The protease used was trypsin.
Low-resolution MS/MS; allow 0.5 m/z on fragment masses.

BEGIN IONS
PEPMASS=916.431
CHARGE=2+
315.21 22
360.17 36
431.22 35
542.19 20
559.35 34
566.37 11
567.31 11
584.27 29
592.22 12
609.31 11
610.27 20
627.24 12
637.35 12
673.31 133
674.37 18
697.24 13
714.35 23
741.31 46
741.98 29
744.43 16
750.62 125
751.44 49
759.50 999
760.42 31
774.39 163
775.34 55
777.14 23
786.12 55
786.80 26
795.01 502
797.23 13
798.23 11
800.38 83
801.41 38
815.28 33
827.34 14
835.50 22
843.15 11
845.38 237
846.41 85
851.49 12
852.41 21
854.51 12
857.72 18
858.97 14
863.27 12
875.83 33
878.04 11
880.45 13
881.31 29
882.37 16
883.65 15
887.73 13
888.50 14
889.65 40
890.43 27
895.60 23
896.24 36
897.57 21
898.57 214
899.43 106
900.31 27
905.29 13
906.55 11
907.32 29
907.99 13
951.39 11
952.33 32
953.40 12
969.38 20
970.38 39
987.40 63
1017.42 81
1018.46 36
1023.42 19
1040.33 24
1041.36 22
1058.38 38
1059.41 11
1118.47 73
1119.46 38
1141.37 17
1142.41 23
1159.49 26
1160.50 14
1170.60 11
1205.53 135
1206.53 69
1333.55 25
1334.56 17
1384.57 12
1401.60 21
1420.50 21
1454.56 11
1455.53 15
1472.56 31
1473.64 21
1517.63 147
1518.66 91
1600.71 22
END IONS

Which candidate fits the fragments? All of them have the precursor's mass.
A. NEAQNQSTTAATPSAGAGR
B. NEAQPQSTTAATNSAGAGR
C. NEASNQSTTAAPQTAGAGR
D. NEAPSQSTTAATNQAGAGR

The peptide is NEAPSQSTTAATNQAGAGR (D). Matched b and y ions by option: 10 for A, 11 for B, 11 for C and 25 for D.

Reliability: firm
Assigned peaks: 315.21: b3, 360.17: y4, 431.22: y5, 542.19: y6-NH3, 559.35: y6, 673.31: y7, 674.37: y7 isotope, 714.35: b7, 759.50: y16^2, 774.39: y8, 775.34: y8 isotope, 795.01: y17^2, 815.28: b8, 845.38: y9, 846.41: y9 isotope, 969.38: b10-H2O, 970.38: b10-NH3, 987.40: b10, 1017.42: y11, 1018.46: y11 isotope, 1040.33: b11-H2O, 1058.38: b11, 1059.41: b11 isotope, 1118.47: y12, 1119.46: y12 isotope, 1142.41: b12-NH3, 1159.49: b12, 1160.50: b12 isotope, 1205.53: y13, 1206.53: y13 isotope, 1333.55: y14, 1334.56: y14 isotope, 1401.60: b14, 1472.56: b15, 1473.64: b15 isotope, 1517.63: y16, 1518.66: y16 isotope, 1600.71: b17